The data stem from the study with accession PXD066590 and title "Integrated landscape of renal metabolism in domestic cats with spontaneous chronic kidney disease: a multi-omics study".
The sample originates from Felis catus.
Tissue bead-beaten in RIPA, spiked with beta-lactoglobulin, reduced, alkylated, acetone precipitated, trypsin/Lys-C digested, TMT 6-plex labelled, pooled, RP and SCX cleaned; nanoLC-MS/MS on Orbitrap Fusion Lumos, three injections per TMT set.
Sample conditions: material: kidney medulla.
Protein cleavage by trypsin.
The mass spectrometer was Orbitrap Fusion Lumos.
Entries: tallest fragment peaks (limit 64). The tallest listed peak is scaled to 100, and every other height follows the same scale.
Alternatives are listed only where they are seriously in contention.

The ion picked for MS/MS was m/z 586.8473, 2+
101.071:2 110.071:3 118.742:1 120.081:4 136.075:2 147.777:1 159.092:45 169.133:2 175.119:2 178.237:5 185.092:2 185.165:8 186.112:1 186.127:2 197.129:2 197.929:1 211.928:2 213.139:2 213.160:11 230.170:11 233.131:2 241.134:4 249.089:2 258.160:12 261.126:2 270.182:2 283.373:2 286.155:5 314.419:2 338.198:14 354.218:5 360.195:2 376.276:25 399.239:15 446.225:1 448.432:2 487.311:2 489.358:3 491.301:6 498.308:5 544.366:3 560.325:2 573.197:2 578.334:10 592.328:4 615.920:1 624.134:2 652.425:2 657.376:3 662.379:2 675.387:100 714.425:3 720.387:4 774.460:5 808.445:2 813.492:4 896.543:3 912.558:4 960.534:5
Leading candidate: LVWVPSDK[TMT6plex]
Probability: 0.99
Modified residues: a TMT 6/10/11-plex tag on K8
Precursor error: -0.3 ppm
Matched intensity: 75%
Source protein: Myosin-9 (MYH9, A0ABI7YXZ1)
Position in protein: 31-38
Precursor neutral mass: 1171.680 Da
Peak identities: y1 at 376.276, y2 at 491.301, y3 at 578.334, y4 at 675.387, y4^2 at 338.198, y5 at 774.460, y6 at 960.534, b2 at 213.160, b3 at 399.239, b4 at 498.308, y3-18 at 560.325, y4-18 at 657.376, a2 at 185.165, int VP-28 at 169.133, int PS at 185.092, int VP at 197.129, int VW-28 at 258.160, int VW at 286.155, immonium W at 159.092, tag ion at 230.170